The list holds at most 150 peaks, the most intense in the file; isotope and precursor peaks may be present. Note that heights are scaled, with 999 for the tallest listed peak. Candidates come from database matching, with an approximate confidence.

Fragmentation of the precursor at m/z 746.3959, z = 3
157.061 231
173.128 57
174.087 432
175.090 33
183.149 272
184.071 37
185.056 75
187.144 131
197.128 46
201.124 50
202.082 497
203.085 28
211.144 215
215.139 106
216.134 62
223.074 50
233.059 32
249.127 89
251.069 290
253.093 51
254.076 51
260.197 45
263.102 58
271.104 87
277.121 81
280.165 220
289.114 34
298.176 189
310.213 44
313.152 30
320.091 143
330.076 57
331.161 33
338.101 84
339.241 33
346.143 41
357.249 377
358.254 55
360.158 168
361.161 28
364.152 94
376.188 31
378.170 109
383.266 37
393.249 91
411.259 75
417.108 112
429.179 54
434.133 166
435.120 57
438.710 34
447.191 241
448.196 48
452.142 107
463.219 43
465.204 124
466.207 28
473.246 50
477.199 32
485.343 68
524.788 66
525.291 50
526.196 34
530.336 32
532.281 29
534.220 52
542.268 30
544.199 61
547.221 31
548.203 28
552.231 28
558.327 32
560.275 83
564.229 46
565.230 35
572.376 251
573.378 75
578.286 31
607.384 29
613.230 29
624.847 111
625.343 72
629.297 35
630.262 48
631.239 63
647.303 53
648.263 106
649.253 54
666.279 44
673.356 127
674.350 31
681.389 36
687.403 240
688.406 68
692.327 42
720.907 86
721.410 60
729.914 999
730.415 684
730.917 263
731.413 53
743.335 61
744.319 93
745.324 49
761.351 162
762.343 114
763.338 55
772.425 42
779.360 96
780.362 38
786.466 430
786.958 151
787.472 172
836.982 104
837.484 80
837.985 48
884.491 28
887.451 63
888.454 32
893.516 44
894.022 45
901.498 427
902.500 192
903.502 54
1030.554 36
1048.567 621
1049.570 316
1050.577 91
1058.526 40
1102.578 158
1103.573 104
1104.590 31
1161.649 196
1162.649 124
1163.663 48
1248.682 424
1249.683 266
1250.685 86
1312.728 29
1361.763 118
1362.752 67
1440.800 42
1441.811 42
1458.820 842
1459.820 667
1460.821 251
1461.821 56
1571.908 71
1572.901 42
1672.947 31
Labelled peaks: [(729.914, "y13++"), (1458.820, "y13"), (730.415, "y13++ 13C"), (1459.820, "y13 13C"), (1048.567, "y9"), (202.082, "b2"), (174.087, "a2"), (786.466, "y7"), (901.498, "y8"), (1248.682, "y11"), (357.249, "y3"), (1049.570, "y9 13C"), (251.069, "int(SM(diox))"), (183.149, "int(LP-CO)"), (1249.683, "y11 13C"), (730.917, "y13++ 13C2"), (572.376, "y5"), (1460.821, "y13 13C2"), (687.403, "y6"), (280.165, "int(PLS-H2O)"), (211.144, "int(LP)"), (1161.649, "y10"), (902.500, "y8 13C"), (298.176, "int(PLS)"), (787.472, "y7 13C"), (360.158, "int(M(diox)LT-H2O)"), (434.133, "b4-H2O"), (761.351, "b7-H2O"), (320.091, "int(SSM(diox)-H2O)"), (187.144, "int(LT-CO)"), (673.356, "int(PLSLFD)"), (465.204, "int(SM(diox)LT)"), (1162.649, "y10 13C"), (1361.763, "y12"), (624.847, "y11++"), (378.170, "int(M(diox)LT)"), (452.142, "b4"), (215.139, "int(LT)"), (648.263, "b6-H2O"), (836.982, "y15++"), (779.360, "b7"), (364.152, "int(SM(diox)L)"), (1050.577, "y9 13C2"), (249.127, "int(M(diox)L-CO)"), (271.104, "b3-H2O"), (1250.685, "y11 13C2"), (720.907, "y13-H2O++"), (338.101, "int(SSM(diox))"), (277.121, "int(M(diox)L)"), (837.484, "y15++ 13C"), (573.378, "y5 13C"), (185.056, "b2-NH3"), (411.259, "int(LPLS)"), (1571.908, "y14"), (688.406, "y6 13C"), (485.343, "y4"), (524.788, "y9++"), (216.134, "int(SK)"), (721.410, "y13-H2O++ 13C"), (263.102, "int(FD)"), (173.128, "int(LS-CO)"), (435.120, "b4-NH3"), (1461.821, "y13 13C3"), (358.254, "y3 13C"), (903.502, "y8 13C2"), (649.253, "b6-NH3"), (731.413, "y13++ 13C3"), (525.291, "y9++ 13C"), (223.074, "int(SM(diox)-CO)"), (201.124, "int(LS)"), (837.985, "y15++ 13C2"), (197.128, "int(LT-H2O)"), (260.197, "y2"), (894.022, "y16++ 13C"), (666.279, "b6"), (893.516, "y16++"), (463.219, "int(SLFD)"), (1440.800, "y13-H2O"), (1572.901, "y14 13C"), (1441.811, "y13-H2O 13C"), (346.143, "int(SM(diox)L-H2O)"), (1058.526, "b10-H2O"), (780.362, "b7 13C"), (184.071, "b2-H2O"), (681.389, "y12++"), (1030.554, "y9-H2O"), (289.114, "b3"), (339.241, "y3-H2O"), (331.161, "int(DSK)"), (175.090, "a2 13C"), (477.199, "int(FDVD)"), (233.059, "int(SM(diox)-H2O)"), (558.327, "int(PLSLF)"), (376.188, "int(LFD)"), (1672.947, "y15"), (547.221, "b5-H2O"), (313.152, "int(DSK-H2O)"), (548.203, "b5-NH3"), (203.085, "b2 13C"), (466.207, "int(SM(diox)LT) 13C"), (361.161, "int(M(diox)LT-H2O) 13C")]
What it could be:
1. NSSM(diox)LTLPLSLFDVDSKPLK (90%)
Mods: dioxidation on M4; Theoretical neutral mass: 2236.1661 Da; Matched intensity: 83%; Taxon: Homo sapiens; Order not fixed by the main ion series: N1-S2, L19-K20

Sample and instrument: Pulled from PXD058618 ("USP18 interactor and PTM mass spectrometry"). Sample: Homo sapiens. The study asks which features make USP18 specific for deconjugating ISG15, by comparison with its inactive paralog USP41. For mass spectrometry, USP18 was expressed in HEK293T cells, pulled down by FLAG immunoprecipitation (with FLAG-tagged ISG15), and the USP18 gel band was analysed for interactors and post-translational modifications against a control pulldown. Conditions of this sample: strain: HEK293T; material: cells (immunoprecipitate gel band); extract: anti-FLAG immunoprecipitation. Protease: trypsin. Run on Q Exactive HF, fragmented with HCD.